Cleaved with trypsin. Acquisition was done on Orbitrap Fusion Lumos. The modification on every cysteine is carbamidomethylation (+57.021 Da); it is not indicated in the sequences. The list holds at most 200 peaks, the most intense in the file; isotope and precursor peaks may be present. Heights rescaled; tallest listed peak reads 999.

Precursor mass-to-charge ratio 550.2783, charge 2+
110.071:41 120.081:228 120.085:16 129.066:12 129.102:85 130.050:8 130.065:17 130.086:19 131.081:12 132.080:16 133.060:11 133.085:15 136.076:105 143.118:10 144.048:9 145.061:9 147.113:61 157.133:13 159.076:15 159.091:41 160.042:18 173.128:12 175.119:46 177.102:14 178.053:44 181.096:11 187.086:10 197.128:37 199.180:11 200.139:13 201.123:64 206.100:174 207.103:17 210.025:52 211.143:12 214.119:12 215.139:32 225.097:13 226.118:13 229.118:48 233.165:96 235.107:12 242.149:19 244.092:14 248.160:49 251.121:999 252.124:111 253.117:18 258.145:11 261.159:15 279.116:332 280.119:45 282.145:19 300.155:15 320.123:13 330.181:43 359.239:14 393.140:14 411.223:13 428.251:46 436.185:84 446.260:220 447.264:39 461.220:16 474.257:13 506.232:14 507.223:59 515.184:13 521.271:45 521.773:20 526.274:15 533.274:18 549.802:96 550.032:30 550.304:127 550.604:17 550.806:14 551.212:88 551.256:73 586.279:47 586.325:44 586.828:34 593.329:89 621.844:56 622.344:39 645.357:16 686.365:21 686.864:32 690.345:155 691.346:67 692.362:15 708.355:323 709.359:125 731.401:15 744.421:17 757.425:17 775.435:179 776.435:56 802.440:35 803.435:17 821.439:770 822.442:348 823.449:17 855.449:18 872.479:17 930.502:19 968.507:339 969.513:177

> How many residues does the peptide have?
9 residues.

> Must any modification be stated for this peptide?
Yes, it carries formylation on S4.

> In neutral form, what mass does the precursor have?
That works out to 1098.542 Da: (m/z − 1.00728) × 2.

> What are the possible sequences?
MFLS(fo)FPTTK
How sure: highly likely

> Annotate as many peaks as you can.
120.081 Imm-F; 129.102 y1-H2O; 130.086 y1-NH3; 147.113 y1; 201.123 int LS(fo)-CO; 229.118 int LS(fo); 233.165 int FL-CO; 248.160 y2; 251.121 a2; 252.124 a2 isotope; 261.159 int FL; 279.116 b2; 280.119 b2 isotope; 282.145 int PTT-H2O; 300.155 int PTT; 411.223 y7²⁺; 428.251 y4-H2O; 446.260 y4; 447.264 y4 isotope; 507.223 b4; 593.329 y5; 690.345 y6-H2O; 691.346 y6-H2O isotope; 708.355 y6; 709.359 y6 isotope; 821.439 y7; 822.442 y7 isotope; 823.449 y7 2nd isotope; 968.507 y8; 969.513 y8 isotope

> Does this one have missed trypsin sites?
None were missed.

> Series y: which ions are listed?
y1, y2, y4, y5, y6, y7 and y8.

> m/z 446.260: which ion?
The identity of the m/z 446.260 peak is y4: the last 4 residues (PTTK), charge 1+.